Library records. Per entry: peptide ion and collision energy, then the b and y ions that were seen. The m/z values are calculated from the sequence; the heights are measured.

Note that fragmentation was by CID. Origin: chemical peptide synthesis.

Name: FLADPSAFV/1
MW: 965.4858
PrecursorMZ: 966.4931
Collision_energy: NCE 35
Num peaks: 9
447.224 4 b4
520.277 54 y5
544.277 4 b5
631.309 9 b6
635.304 19 y6
702.346 80 b7
706.341 11 y7
819.425 2 y8
849.414 100 b8

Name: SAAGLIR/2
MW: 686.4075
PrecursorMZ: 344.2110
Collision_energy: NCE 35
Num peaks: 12
159.076 38 b2
175.119 3 y1
230.114 13 b3
265.176 5 y5(2+)
287.135 4 b4
288.203 11 y2
300.695 1 y6(2+)
400.219 8 b5
401.287 7 y3
458.309 27 y4
513.303 2 b6
529.346 100 y5

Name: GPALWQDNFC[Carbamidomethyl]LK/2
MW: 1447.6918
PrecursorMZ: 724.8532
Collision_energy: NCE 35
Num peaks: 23
226.119 5 b3
260.197 2 y2
339.203 13 b4
420.228 10 y3
462.716 1 y7(2+)
525.282 28 b5
555.755 6 y8(2+)
567.296 10 y4
612.298 9 y9(2+)
647.816 2 y10(2+)
653.341 9 b6
681.339 18 y5
696.342 5 y11(2+)
768.367 9 b7
796.366 39 y6
882.410 2 b8
924.424 73 y7
1029.479 3 b9
1110.504 100 y8
1189.510 3 b10
1223.588 17 y9
1294.625 6 y10
1302.594 9 b11

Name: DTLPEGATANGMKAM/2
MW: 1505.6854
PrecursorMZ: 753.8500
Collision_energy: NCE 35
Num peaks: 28
330.166 3 b3
349.190 5 y3
412.194 1 y8(2+)
427.219 2 b4
476.223 1 y10(2+)
537.252 7 y5
540.744 3 y11(2+)
556.261 5 b5
589.271 100 y12(2+)
613.283 3 b6
643.806 7 b13(2+)
645.813 23 y13(2+)
651.295 9 y6
679.324 40 b14(2+)
684.320 9 b7
696.336 43 y14(2+)
722.332 42 y7
785.368 4 b8
823.380 7 y8
856.405 4 b9
894.417 3 y9
951.439 9 y10
970.448 5 b10
1027.469 1 b11
1080.481 2 y11
1158.510 5 b12
1177.534 29 y12
1286.604 5 b13

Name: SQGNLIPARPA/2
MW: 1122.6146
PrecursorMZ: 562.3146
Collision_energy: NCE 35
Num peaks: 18
187.108 2 y2
216.098 2 b2
343.209 3 y3
369.237 1 y7(2+)
387.162 2 b4
426.259 2 y8(2+)
454.769 2 y9(2+)
469.264 4 b9(2+)
500.246 11 b5
511.299 100 y5
517.791 7 b10(2+)
518.799 2 y10(2+)
613.330 38 b6
624.383 15 y6
737.467 5 y7
851.510 3 y8
908.531 7 y9
937.521 8 b9

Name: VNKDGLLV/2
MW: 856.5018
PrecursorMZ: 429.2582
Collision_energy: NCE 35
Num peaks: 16
214.119 31 b2
229.124 5 b4(2+)
231.170 28 y2
314.177 3 b6(2+)
342.214 8 b3
344.254 5 y3
370.719 72 b7(2+)
379.724 8 y7(2+)
401.276 18 y4
457.241 5 b4
514.262 2 b5
516.303 9 y5
627.346 31 b6
644.398 100 y6
740.430 71 b7
758.441 39 y7

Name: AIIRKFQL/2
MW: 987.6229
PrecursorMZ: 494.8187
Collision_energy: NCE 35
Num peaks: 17
185.128 24 b2
260.160 15 y2
291.708 6 b5(2+)
298.213 6 b3
346.216 9 y5(2+)
365.242 6 b6(2+)
402.758 55 y6(2+)
407.229 91 y3
429.271 100 b7(2+)
454.314 27 b4
459.300 15 y7(2+)
535.324 12 y4
582.409 39 b5
691.425 15 y5
729.477 48 b6
804.509 42 y6
857.536 12 b7

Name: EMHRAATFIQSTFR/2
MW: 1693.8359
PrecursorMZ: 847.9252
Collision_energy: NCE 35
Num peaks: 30
261.090 8 b2
398.149 8 b3
399.190 8 b7(2+)
510.267 19 y4
529.266 8 b9(2+)
535.785 8 y9(2+)
554.250 23 b4
571.304 8 y10(2+)
593.295 4 b10(2+)
625.287 8 b5
636.811 19 b11(2+)
638.326 12 y5
649.354 15 y11(2+)
687.335 4 b12(2+)
696.325 8 b6
717.884 12 y12(2+)
751.410 12 y6
760.869 8 b13(2+)
783.404 100 y13(2+)
797.372 8 b7
898.478 4 y7
999.526 12 y8
1057.525 12 b9
1070.563 15 y9
1141.600 31 y10
1185.583 8 b10
1272.615 4 b11
1297.701 8 y11
1373.663 4 b12
1520.731 12 b13